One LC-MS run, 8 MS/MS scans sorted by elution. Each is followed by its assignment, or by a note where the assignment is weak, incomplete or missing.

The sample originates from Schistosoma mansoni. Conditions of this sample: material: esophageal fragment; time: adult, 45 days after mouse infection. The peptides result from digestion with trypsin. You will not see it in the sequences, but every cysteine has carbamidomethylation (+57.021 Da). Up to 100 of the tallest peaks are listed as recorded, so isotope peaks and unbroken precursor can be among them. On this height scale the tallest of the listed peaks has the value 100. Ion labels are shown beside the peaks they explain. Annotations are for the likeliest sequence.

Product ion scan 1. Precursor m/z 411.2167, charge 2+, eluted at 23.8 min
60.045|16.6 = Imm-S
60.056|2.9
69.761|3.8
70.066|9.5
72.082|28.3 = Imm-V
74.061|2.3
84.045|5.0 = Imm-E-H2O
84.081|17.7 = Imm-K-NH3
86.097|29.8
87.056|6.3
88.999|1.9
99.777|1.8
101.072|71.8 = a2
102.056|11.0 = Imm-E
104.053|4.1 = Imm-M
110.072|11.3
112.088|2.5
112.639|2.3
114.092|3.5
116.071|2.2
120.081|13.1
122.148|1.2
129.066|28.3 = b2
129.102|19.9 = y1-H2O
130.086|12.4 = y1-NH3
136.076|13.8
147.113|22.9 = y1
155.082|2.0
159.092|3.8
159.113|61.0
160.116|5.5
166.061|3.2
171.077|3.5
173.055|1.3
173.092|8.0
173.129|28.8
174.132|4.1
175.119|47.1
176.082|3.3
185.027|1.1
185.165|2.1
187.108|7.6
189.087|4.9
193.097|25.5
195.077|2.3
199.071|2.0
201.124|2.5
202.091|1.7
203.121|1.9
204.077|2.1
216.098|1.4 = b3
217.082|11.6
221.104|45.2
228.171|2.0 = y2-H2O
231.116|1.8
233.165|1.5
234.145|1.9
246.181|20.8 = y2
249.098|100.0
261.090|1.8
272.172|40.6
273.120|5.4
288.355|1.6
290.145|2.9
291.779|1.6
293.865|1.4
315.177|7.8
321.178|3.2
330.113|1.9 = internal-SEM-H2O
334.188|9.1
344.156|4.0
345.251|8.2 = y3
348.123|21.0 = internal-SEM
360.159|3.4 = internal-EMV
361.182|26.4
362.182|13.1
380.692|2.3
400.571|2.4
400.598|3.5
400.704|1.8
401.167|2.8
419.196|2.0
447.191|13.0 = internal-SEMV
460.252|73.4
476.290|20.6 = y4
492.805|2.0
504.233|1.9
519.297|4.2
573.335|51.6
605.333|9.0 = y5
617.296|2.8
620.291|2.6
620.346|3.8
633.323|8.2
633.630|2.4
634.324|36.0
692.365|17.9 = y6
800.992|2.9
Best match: GASEMVVK via the M+1 peak
Posterior probability: 0.90
Cleavages seen: 6 of 7
Probably mixed in: [Gln->pyro-Glu]-QHIVADR (2+, m/z 411.22): y1 175.119, b2 249.098, y2 290.145, y3 361.182, b3 362.182, y4 460.252, y5 573.335

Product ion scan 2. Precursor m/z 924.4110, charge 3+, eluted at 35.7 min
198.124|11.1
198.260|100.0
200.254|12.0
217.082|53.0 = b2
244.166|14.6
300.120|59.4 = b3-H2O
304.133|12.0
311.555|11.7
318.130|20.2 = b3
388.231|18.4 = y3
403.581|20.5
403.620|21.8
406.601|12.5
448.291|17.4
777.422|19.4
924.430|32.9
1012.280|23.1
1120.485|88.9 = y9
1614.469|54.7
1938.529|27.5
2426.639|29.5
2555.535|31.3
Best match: SETVGESYALNSANIDHDNNHDVNR
Posterior probability: 0.60

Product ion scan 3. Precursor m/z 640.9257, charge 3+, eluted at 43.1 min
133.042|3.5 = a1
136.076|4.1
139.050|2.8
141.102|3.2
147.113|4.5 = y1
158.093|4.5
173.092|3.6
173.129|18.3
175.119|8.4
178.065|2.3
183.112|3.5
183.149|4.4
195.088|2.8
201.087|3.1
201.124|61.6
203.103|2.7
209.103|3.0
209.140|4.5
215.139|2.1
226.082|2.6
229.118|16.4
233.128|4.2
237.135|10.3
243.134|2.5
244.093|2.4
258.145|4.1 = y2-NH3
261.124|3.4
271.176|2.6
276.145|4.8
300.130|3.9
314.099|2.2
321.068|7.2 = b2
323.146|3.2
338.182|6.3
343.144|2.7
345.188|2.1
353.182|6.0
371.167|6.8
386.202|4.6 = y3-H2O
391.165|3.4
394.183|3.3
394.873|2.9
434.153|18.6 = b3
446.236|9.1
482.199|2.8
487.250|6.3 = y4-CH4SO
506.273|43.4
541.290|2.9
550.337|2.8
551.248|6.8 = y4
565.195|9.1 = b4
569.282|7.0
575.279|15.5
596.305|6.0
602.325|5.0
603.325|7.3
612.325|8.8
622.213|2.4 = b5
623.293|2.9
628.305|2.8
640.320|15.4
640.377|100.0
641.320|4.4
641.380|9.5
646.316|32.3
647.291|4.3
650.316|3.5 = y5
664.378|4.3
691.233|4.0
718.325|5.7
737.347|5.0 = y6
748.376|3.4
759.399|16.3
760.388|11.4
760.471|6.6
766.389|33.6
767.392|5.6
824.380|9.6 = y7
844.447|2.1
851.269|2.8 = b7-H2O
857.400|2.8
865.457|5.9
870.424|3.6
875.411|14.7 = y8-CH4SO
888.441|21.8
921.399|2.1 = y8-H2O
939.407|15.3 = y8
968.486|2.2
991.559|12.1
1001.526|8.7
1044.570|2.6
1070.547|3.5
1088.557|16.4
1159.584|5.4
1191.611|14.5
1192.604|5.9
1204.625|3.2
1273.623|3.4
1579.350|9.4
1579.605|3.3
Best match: CCLMGCSIDSSVM[Oxidation]EQK
Posterior probability: 0.90
Cleavages seen: 10 of 15

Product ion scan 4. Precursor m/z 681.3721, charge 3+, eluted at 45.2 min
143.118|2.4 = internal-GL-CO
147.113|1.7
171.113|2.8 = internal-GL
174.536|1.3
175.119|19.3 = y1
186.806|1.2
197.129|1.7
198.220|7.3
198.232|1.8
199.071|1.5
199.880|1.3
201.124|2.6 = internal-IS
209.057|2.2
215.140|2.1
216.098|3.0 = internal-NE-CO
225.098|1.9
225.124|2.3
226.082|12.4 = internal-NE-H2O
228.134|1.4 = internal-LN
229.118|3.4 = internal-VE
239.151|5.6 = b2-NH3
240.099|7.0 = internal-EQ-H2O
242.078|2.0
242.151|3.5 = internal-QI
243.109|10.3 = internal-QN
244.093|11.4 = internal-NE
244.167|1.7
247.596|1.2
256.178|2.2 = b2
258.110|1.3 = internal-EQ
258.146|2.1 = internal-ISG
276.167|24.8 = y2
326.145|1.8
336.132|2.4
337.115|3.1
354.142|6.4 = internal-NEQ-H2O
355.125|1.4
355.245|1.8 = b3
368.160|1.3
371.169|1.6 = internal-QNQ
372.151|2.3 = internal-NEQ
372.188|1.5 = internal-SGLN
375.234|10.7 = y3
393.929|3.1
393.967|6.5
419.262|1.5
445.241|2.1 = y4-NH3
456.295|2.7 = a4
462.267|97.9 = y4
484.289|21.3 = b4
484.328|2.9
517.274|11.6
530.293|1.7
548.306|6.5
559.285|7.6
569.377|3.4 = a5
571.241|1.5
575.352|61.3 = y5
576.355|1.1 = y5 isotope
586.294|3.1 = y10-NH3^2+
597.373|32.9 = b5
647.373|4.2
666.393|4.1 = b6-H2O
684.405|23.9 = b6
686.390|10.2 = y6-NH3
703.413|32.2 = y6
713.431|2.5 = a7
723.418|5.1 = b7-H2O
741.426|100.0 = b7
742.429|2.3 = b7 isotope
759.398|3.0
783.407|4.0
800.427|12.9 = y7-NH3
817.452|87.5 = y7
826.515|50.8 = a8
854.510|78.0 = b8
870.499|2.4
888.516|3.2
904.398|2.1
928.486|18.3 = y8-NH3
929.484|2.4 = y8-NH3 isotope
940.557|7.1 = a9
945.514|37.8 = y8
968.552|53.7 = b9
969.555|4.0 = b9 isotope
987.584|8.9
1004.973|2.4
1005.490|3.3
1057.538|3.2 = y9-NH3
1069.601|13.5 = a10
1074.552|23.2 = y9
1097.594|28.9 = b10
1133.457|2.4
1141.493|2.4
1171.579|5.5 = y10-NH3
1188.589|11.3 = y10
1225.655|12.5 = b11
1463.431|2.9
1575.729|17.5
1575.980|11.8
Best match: VRVEISGLNEQNQISVTR
Posterior probability: 0.99
Cleavages seen: 16 of 17

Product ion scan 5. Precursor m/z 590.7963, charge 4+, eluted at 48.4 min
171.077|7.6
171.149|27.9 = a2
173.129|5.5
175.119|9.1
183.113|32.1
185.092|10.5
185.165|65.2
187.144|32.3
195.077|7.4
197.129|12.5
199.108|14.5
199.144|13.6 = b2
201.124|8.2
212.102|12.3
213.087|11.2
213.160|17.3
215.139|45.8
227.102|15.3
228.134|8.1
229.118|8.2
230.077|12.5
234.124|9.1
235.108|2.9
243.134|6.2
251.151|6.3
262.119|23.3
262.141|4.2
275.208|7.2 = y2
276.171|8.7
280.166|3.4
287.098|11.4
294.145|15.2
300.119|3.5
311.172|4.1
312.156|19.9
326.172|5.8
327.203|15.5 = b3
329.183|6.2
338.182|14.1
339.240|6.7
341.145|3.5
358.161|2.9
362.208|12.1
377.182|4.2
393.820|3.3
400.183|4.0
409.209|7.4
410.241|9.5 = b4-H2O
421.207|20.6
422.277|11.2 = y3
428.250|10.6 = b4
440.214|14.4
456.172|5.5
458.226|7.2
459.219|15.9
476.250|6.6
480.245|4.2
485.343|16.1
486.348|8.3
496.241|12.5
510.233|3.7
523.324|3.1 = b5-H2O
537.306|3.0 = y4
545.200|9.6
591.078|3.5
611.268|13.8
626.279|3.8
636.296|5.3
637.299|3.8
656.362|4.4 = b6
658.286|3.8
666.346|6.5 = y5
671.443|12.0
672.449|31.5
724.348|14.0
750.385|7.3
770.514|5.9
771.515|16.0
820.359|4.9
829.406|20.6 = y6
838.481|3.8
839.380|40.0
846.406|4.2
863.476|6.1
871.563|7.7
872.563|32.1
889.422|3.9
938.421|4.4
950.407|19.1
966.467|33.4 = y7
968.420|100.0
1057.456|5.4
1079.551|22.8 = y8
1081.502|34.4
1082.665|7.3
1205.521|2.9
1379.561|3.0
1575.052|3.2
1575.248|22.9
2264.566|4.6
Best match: VVQTLDPENDGIIHYEDFKK
Posterior probability: 0.90
Cleavages seen: 11 of 19

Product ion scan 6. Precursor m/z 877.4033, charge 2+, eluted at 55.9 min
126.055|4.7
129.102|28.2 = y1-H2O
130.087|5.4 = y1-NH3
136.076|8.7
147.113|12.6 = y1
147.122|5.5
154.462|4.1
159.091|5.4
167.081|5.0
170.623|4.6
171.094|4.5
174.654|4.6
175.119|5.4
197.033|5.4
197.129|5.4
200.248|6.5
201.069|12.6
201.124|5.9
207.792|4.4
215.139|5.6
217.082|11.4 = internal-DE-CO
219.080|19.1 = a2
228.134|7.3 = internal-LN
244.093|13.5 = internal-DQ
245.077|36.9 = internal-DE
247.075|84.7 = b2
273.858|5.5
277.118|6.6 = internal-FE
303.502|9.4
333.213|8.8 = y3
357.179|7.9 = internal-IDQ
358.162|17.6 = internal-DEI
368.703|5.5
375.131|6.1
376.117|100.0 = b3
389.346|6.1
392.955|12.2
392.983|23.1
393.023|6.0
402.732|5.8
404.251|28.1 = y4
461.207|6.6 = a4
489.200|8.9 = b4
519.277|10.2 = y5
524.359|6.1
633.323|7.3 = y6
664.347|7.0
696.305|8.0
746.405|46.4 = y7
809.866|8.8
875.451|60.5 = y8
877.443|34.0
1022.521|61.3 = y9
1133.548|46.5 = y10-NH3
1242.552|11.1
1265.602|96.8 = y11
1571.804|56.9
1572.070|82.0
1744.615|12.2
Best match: MDEIDQFELNDASVK
Posterior probability: 0.99
Cleavages seen: 11 of 14

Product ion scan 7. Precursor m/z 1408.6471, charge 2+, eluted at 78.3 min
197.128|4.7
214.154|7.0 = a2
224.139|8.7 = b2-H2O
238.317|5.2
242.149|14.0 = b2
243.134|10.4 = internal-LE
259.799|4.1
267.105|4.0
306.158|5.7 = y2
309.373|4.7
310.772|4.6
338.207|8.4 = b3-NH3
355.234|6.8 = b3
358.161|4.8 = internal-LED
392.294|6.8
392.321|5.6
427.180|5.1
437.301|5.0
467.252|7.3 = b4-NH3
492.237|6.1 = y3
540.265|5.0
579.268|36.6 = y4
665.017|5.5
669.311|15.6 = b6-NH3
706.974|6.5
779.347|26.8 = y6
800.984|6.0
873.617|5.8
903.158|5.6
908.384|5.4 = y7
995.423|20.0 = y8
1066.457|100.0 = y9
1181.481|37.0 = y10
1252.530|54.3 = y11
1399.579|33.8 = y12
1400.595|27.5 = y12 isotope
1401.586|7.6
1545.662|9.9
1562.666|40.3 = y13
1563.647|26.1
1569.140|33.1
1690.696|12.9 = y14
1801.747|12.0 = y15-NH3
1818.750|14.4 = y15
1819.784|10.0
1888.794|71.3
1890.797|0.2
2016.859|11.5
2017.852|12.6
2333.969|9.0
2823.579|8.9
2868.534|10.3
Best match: QLLEDSLQAQQYFADASEAESWMR
Posterior probability: 0.99
Cleavages seen: 15 of 23 | Protein's organism: Schistosoma mansoni

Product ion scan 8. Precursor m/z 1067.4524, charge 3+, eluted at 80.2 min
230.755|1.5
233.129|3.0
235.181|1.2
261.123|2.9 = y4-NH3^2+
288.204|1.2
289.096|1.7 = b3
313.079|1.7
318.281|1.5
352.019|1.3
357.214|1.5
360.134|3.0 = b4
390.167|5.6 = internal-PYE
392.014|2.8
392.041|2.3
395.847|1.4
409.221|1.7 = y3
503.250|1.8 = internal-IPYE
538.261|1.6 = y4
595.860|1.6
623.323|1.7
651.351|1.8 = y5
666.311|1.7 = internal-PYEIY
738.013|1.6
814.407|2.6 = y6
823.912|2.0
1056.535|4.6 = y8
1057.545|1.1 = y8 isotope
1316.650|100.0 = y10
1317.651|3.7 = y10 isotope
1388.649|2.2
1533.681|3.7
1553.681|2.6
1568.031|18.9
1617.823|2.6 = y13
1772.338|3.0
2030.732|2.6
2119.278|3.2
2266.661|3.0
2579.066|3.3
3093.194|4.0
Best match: GACACDEDTGDGSGVMTSIPYEIYLEYAR
Posterior probability: 0.90
Cleavages seen: 9 of 28